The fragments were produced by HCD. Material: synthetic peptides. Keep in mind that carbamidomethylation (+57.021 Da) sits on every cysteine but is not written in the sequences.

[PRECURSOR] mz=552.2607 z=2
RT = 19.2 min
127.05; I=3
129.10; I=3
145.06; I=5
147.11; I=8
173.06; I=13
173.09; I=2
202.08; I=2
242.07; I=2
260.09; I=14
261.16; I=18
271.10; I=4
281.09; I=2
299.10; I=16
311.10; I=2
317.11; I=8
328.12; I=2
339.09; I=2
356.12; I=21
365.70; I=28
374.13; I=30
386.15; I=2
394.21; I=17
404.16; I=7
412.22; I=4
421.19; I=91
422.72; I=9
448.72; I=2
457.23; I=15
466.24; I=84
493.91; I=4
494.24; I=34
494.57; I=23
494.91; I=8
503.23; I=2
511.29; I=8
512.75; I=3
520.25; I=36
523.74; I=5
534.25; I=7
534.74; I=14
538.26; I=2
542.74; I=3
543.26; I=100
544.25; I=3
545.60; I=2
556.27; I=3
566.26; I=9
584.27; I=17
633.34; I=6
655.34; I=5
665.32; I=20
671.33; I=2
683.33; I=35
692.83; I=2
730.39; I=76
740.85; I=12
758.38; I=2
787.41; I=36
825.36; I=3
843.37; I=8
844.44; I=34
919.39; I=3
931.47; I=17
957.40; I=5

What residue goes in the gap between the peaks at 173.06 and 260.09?
Gap of 87.03 observed, consistent with residue mass 87.03 for serine (S).

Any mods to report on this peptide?
Modifications to report: none.

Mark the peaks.
y1 +K = 147.11; y2 +N = 261.16; y3 +C = 421.19; y4 +V = 520.25; y5 +L = 633.34; y6 +P = 730.39; y6^2 = 365.70; y7 +G = 787.41; y7^2 = 394.21; y8 +G = 844.44; y8^2 = 422.72; y9 +S = 931.47; y9^2 = 466.24; y10^2 +D = 523.74; b2 +GD = 173.06; b3 +S = 260.09; b4 +G = 317.11; b5 +G = 374.13; b7 +PL = 584.27; b8 +V = 683.33; b9 +C = 843.37; b10 +N = 957.40; y1-H2O = 129.10; y3-NH3 = 404.16; y4-NH3 = 503.23; y9-H2O^2 = 457.23; b3-H2O = 242.07; b4-H2O = 299.10; b5-H2O = 356.12; b7-H2O = 566.26; b8-H2O = 665.32; b9-H2O = 825.36; a2 = 145.06; a7 = 556.27; a8 = 655.34; p-H2O^2 = 543.26; internal SGG = 202.08

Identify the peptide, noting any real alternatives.
GDSGGPLVCNK
How sure: confident

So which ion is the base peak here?
The identity of the m/z 543.26 peak is p-H2O^2: the whole peptide after loss of water.

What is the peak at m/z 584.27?
m/z 584.27 is identified as b7, representing the first 7 residues (GDSGGPL), charge 1+.

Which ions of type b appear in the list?
b2, b3, b4, b5, b7, b8, b9 and b10.